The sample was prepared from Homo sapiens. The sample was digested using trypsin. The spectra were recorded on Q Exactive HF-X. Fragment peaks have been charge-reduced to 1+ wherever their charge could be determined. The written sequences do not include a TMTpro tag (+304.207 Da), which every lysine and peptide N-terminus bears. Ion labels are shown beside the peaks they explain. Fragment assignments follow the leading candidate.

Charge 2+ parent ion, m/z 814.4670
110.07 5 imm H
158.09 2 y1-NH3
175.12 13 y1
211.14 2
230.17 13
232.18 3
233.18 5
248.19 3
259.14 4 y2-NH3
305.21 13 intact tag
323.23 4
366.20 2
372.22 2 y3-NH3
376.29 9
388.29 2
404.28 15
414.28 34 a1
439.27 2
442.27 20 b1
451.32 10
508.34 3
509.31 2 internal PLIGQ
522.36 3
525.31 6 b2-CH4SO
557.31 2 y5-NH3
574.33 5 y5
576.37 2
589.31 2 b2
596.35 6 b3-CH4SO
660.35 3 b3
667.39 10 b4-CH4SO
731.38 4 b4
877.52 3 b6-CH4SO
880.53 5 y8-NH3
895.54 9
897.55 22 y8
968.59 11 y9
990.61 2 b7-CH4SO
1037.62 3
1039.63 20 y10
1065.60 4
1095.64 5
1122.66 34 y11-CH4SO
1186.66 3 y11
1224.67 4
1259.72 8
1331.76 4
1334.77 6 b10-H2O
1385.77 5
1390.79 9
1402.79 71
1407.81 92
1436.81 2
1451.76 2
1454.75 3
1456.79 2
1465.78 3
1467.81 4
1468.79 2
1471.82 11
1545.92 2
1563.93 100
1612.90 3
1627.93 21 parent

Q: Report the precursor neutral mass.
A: It is 1626.919 Da, since (m/z − 1.00728) × 2 gives that value.

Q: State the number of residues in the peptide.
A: 12 residues long.

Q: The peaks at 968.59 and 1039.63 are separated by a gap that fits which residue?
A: The distance between the peaks is 71.04, which fits the residue mass of alanine (A), 71.04.

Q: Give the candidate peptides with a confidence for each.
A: HM(ox)AAPLIGQLTR, probability 0.99

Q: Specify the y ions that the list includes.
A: y1, y5, y8, y9, y10 and y11.

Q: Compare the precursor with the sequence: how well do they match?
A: From the calculated m/z, 814.4673, an error of -0.4 ppm follows.

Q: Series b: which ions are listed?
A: b1, b2, b3 and b4.

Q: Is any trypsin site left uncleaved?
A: Zero missed sites.